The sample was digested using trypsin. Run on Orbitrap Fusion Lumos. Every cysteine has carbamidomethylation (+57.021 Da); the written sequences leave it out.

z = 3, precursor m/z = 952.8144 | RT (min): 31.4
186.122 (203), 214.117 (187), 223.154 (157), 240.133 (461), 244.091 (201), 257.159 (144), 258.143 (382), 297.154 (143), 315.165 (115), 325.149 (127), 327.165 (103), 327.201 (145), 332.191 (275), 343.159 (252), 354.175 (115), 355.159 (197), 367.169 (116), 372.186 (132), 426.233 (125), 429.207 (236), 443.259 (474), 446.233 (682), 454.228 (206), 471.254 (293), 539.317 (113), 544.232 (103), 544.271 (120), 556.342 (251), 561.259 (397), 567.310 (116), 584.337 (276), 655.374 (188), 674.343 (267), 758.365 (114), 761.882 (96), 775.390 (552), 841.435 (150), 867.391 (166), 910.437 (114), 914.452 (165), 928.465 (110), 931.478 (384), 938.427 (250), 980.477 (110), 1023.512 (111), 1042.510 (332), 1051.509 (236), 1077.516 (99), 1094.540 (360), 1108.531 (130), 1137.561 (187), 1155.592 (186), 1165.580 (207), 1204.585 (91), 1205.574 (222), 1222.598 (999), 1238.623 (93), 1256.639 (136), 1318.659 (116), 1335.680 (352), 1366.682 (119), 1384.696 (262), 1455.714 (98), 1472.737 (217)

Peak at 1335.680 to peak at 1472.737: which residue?
The residue mass of histidine (H) is 137.059, which matches the gap of 137.057.

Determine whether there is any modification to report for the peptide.
No modifications to list.

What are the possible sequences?
#1 KENVIAGESGGITQHIGAYGVTLDNGQK - 0.99

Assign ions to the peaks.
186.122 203 internal NV-CO
214.117 187 internal NV
223.154 157 ?
240.133 461 b2-H2O
244.091 201 internal EN
257.159 144 y2-H2O
258.143 382 b2
297.154 143 ?
315.165 115 y3-NH3
325.149 127 internal ENV-H2O
327.165 103 ?
327.201 145 internal NVI
332.191 275 y3
343.159 252 internal ENV
354.175 115 b3-H2O
355.159 197 b3-NH3
367.169 116 internal TQH
372.186 132 b3
426.233 125 ?
429.207 236 y4-NH3
443.259 474 a4
446.233 682 y4
454.228 206 b4-NH3
471.254 293 b4
539.317 113 ?
544.232 103 y5-NH3
544.271 120 ?
556.342 251 a5
561.259 397 y5
567.310 116 b5-NH3
584.337 276 b5
655.374 188 b6
674.343 267 y6
758.365 114 y7-NH3
761.882 96 ?
775.390 552 y7
841.435 150 b8
867.391 166 ?
910.437 114 ?
914.452 165 y9-NH3
928.465 110 b9
931.478 384 y9
938.427 250 ?
980.477 110 ?
1023.512 111 ?
1042.510 332 b11
1051.509 236 ?
1077.516 99 y10-NH3
1094.540 360 y10
1108.531 130 ?
1137.561 187 ?
1155.592 186 b12
1165.580 207 y11
1204.585 91 y12-H2O
1205.574 222 y12-NH3
1222.598 999 y12
1238.623 93 b13-H2O
1256.639 136 b13
1318.659 116 y13-NH3
1335.680 352 y13
1366.682 119 b14-H2O
1384.696 262 b14
1455.714 98 y14-NH3
1472.737 217 y14

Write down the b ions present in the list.
b2, b3, b4, b5, b6, b8, b9, b11, b12, b13 and b14.

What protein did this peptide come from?
Translation initiation factor IF-2 (infB, A5FJF9), residues 478 to 505.

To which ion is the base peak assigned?
m/z 1222.598 represents y12, namely the last 12 residues (GAYGVTLDNGQK), charge 1+.